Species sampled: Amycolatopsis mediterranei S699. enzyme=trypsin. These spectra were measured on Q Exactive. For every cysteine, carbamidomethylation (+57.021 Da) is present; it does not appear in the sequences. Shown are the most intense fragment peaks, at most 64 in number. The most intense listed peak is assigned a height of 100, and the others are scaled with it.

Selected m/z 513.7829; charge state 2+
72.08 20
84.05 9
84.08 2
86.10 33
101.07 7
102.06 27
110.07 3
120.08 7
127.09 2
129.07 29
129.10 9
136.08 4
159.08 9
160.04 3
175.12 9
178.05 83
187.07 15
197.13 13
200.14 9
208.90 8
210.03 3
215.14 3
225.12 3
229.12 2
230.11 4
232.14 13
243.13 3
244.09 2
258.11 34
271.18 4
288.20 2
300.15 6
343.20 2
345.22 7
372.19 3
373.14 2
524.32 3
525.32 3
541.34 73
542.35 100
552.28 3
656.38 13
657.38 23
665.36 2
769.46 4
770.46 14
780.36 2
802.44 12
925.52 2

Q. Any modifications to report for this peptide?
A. None.

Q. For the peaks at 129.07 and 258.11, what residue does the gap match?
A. The difference is 129.04, which corresponds to glutamate (E), residue mass 129.04.

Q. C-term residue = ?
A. Arginine, written R.

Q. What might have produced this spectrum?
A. AGELDPVIGR
Match probability: 0.99
Alternative assignments: nothing close

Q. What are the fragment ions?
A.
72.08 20 imm. V
84.05 9 imm. E-H2O
84.08 2 ?
86.10 33 imm. L/I
101.07 7 a2
102.06 27 imm. E
110.07 3 ?
120.08 7 ?
127.09 2 ?
129.07 29 b2
129.10 9 ?
136.08 4 ?
159.08 9 ?
160.04 3 ?
175.12 9 y1
178.05 83 ?
187.07 15 ?
197.13 13 ?
200.14 9 ?
208.90 8 ?
210.03 3 ?
215.14 3 ?
225.12 3 ?
229.12 2 ?
230.11 4 a3
232.14 13 y2
243.13 3 ?
244.09 2 ?
258.11 34 b3
271.18 4 y5^2
288.20 2 ?
300.15 6 int(GEL)
343.20 2 ?
345.22 7 y3
372.19 3 ?
373.14 2 ?
524.32 3 y5-NH3
525.32 3 ?
541.34 73 y5
542.35 100 ?
552.28 3 ?
656.38 13 y6
657.38 23 ?
665.36 2 ?
769.46 4 y7
770.46 14 ?
780.36 2 ?
802.44 12 ?
925.52 2 ?

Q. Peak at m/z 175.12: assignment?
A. It is y1 at m/z 175.12: the last residue (R), charge 1+.